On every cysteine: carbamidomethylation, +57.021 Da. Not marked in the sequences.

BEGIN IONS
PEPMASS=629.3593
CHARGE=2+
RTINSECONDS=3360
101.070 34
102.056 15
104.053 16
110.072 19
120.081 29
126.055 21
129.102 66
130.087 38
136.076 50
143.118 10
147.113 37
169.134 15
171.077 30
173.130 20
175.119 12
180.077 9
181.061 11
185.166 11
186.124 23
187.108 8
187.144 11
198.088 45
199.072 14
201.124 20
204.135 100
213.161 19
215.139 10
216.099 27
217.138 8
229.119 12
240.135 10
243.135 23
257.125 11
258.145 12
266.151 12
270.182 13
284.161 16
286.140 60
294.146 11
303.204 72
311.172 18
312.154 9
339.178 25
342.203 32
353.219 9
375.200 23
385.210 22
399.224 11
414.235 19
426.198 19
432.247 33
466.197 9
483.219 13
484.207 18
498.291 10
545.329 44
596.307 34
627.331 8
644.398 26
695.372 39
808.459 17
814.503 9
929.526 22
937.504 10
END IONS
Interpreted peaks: a1 at 101.070, imm E at 102.056, y1-H2O at 129.102, y1-NH3 at 130.087, y1 at 147.113, int SI-CO at 173.130, int LV-CO at 185.166, y2-H2O at 186.124, y2-NH3 at 187.108, b2-H2O at 198.088, b2-NH3 at 199.072, int SI at 201.124, y2 at 204.135, int LV at 213.161, int LE-CO at 215.139, b2 at 216.099, int ID at 229.119, int LE at 243.135, int GLV at 270.182, int IDG at 286.140, y3 at 303.204, b3-H2O at 311.172, b3-NH3 at 312.154, int VLE at 342.203, int DGLV at 385.210, int IDGL at 399.224, y4-H2O at 414.235, b4-H2O at 426.198, y4 at 432.247, b5-H2O at 483.219, b5-NH3 at 484.207, y5 at 545.329, b6-H2O at 596.307, y6 at 644.398, b7-H2O at 695.372, b8-H2O at 808.459, y8 at 814.503, y9 at 929.526, b9-H2O at 937.504
Interpretation: QSIDGLVLEVGK [0.99]
Calculated mass: 1256.6976 Da; Mass error: +5.1 ppm; Matched intensity: 73%; Bonds covered: 9 of 11; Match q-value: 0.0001; Source protein: Methyl-accepting chemotaxis protein (HMPREF9195_02352, A0AA87TDW5); Position in protein: 693-704; Stretches of unproven order: Q1-S2, G5-L6

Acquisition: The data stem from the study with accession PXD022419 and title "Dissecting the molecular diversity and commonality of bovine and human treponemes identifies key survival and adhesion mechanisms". Cell pellets lysed in SDS/DTT with heating and sonication, FASP digestion with trypsin, desalted; nanoLC on a 50 cm C18 column with a 90 min gradient; Q Exactive data-dependent top-10 HCD. Experimental condition: material: cell pellet. Enzymatic digestion was performed using trypsin. Instrument for these spectra: Q Exactive.